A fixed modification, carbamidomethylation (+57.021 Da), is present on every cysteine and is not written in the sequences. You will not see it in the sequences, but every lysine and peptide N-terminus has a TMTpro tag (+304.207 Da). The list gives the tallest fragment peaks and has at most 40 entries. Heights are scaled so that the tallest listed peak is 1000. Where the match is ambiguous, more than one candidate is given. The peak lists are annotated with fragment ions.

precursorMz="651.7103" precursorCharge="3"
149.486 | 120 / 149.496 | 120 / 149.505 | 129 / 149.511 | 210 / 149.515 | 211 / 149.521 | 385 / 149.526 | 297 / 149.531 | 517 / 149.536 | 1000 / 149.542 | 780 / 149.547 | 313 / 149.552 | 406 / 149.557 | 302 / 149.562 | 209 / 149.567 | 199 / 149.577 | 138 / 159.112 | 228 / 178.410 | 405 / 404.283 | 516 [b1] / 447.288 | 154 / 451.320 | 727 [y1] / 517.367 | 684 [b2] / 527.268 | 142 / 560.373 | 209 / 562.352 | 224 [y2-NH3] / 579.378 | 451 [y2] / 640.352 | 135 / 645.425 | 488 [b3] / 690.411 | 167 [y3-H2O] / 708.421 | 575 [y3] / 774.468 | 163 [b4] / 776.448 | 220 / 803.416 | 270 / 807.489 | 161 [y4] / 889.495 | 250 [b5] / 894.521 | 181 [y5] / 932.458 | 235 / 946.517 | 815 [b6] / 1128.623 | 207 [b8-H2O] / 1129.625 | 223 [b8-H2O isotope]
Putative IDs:
- VIQEDGLSVEQK (99%)
Mods: only the fixed ones
Theoretical neutral mass: 1952.1076 Da
Mass error: +0.8 ppm
Share of listed intensity explained: 44%
Cleavages seen: 11 of 11
Taxon: Homo sapiens

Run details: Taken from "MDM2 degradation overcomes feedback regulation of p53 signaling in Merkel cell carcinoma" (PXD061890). Species: Homo sapiens. The digesting enzyme was trypsin. Fragmentation by HCD; spectra measured on Orbitrap Fusion Lumos.